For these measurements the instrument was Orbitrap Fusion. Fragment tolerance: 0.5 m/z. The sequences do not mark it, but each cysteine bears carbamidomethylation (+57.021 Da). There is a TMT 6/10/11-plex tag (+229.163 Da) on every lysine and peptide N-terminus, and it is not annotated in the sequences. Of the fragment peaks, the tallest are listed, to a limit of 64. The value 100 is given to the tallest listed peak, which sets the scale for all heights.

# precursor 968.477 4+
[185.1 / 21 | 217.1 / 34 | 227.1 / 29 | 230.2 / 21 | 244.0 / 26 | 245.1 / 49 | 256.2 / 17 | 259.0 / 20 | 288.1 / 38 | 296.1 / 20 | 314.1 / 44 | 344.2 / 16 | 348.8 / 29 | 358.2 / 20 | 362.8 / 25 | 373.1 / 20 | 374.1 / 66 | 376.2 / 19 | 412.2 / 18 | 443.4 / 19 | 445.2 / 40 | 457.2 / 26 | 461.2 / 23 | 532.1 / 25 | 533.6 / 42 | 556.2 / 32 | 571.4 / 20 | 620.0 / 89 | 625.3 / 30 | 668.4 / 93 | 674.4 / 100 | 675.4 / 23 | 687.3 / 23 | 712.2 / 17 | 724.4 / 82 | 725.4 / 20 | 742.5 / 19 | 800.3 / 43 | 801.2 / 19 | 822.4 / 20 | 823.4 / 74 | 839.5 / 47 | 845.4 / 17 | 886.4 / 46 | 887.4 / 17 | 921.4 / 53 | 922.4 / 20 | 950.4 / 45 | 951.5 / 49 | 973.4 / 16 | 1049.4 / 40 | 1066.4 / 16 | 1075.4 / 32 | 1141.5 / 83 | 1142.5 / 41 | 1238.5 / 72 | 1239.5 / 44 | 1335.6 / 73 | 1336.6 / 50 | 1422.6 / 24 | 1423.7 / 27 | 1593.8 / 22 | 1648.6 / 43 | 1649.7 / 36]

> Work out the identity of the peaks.
288.1: y2
674.4: y6
886.4: y8
973.4: y9
1141.5: y11
571.4: y11^2+
1238.5: y12
620.0: y12^2+
1335.6: y13
668.4: y13^2+
1648.6: y16
358.2: b1
457.2: b2
556.2: b3
822.4: b5
921.4: b6
461.2: b6^2+
1049.4: b7
625.3: b4-H3PO4
724.4: b5-H3PO4
823.4: b6-H3PO4
951.5: b7-H3PO4
1066.4: b8-H3PO4
1423.7: b11-H3PO4
1593.8: b13-H3PO4
1422.6: y14 or b10
675.4: y6 13C
725.4: b5-H3PO4 13C
887.4: y8 13C
922.4: b6 13C
1142.5: y11 13C
1239.5: y12 13C
1336.6: y13 13C
1649.7: y16 13C

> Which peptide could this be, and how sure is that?
QVVS(+79.97)VVQDEEVGLPFEASPESPPPASPDGVTEIR
Probability: 99%

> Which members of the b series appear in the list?
b1, b2, b3, b5, b6 and b7.